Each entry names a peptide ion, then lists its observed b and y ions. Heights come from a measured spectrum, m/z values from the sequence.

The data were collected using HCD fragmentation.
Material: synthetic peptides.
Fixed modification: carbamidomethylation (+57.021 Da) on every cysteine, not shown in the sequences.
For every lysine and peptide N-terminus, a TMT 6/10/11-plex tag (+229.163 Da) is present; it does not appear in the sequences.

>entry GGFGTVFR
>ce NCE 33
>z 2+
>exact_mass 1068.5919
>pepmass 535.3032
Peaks
(175.119,0.820)[y1+] (287.192,0.090)[b1+] (322.187,0.070)[y2+] (344.213,0.060)[b2+]
(421.256,0.030)[y3+] (491.282,0.110)[b3+] (548.303,0.170)[b4+] (579.325,0.080)[y5+]
(649.351,0.970)[b5+] (726.393,0.060)[y6+] (748.419,1.000)[b6+] (783.415,0.130)[y7+]
(895.488,0.420)[b7+]
END

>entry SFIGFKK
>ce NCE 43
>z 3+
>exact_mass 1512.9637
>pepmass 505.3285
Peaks
(317.202,1.000)[b1+] (367.270,0.080)[y2++] (376.276,0.880)[y1+] (440.805,0.100)[y3++]
(464.271,0.900)[b2+] (469.315,0.440)[y4++] (525.857,0.300)[y5++] (569.855,0.080)[b6++]
(577.355,0.300)[b3+] (599.392,0.210)[y6++] (634.376,0.330)[b4+] (733.534,0.070)[y2+]
(880.602,0.040)[y3+] (937.624,0.170)[y4+] (1050.708,0.030)[y5+]
END

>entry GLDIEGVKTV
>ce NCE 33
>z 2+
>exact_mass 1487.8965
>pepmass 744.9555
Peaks
(287.192,0.160)[b1+] (400.276,0.210)[b2+] (515.303,1.000)[b3+] (576.392,0.240)[y3+]
(628.387,0.160)[b4+] (635.892,0.580)[b8++] (675.460,0.050)[y4+] (686.416,0.370)[b9++]
(732.482,0.280)[y5+] (757.429,0.250)[b5+] (814.451,0.060)[b6+] (861.524,0.130)[y6+]
(913.519,0.100)[b7+] (974.608,0.280)[y7+] (1089.635,0.070)[y8+] (1202.719,0.020)[y9+]
END